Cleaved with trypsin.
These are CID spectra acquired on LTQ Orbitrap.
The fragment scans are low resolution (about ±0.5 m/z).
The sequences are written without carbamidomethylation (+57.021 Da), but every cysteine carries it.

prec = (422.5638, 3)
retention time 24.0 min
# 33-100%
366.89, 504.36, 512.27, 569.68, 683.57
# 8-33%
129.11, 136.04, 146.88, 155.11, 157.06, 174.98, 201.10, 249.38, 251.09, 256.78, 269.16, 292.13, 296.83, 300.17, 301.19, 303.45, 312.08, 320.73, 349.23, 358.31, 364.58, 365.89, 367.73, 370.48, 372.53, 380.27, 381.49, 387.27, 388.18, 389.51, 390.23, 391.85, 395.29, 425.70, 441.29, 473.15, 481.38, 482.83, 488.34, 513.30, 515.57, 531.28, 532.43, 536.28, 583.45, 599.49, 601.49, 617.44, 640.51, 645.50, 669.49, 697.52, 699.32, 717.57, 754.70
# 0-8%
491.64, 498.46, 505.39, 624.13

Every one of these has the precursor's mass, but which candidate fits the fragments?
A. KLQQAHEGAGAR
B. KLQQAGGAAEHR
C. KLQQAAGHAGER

The peptide is KLQQAGGAAEHR (B). Matches among the b and y ions: 9 for A, 18 for B and 11 for C.

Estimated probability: 99%
Annotated peaks: 370.48 b3 | 441.29 y3 | 498.46 b4 | 512.27 y4 | 569.68 y11++ | 583.45 y5 | 640.51 y6 | 683.57 b7 | 697.52 y7 | 754.70 b8